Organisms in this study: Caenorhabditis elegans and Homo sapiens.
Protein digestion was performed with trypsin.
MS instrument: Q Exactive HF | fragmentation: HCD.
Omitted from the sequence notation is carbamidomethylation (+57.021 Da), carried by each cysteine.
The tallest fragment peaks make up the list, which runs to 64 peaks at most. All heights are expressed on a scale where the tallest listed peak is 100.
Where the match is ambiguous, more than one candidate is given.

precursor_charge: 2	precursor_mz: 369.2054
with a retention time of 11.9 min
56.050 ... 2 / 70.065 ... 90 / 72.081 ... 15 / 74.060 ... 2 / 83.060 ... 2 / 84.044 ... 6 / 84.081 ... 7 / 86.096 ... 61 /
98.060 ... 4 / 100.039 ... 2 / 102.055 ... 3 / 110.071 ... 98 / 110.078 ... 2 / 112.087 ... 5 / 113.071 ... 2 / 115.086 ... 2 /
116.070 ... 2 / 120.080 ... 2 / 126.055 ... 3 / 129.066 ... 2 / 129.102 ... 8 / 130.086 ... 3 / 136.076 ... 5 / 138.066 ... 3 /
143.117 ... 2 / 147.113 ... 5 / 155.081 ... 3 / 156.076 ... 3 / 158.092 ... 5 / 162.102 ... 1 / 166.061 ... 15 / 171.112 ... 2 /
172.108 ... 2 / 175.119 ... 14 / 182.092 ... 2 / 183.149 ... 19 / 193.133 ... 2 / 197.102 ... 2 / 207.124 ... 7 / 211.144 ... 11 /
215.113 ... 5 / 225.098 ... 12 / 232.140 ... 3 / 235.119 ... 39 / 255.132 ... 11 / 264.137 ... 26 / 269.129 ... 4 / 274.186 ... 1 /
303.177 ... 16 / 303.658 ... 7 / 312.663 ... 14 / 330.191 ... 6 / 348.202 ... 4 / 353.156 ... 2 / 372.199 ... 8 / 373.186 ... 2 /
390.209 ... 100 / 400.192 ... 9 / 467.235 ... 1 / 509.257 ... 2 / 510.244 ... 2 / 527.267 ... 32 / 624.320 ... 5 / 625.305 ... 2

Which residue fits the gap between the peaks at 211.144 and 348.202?
A gap of 137.058 fits histidine (H), residue mass 137.059.

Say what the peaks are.
  70.065 P immonium
  86.096 L/I immonium
  110.071 H immonium
  112.087 R-NH3 immonium
  129.066 internal AG
  158.092 y1-NH3
  175.119 y1
  183.149 a2
  193.133 b2-H2O
  197.102 internal HS-CO
  207.124 internal PH-CO
  211.144 b2
  215.113 y2-NH3
  225.098 internal HS
  232.140 y2
  235.119 internal PH
  255.132 y5-H2O²⁺
  264.137 y5²⁺
  303.177 y3
  303.658 y6-H2O²⁺
  312.663 y6²⁺
  330.191 b3-H2O
  348.202 b3
  353.156 internal HSAG
  372.199 y4-H2O
  373.186 y4-NH3
  390.209 y4
  509.257 y5-H2O
  510.244 y5-NH3
  527.267 y5
  624.320 y6

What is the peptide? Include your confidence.
LPHSAGR (high, 99%)

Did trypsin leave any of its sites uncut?
None were missed.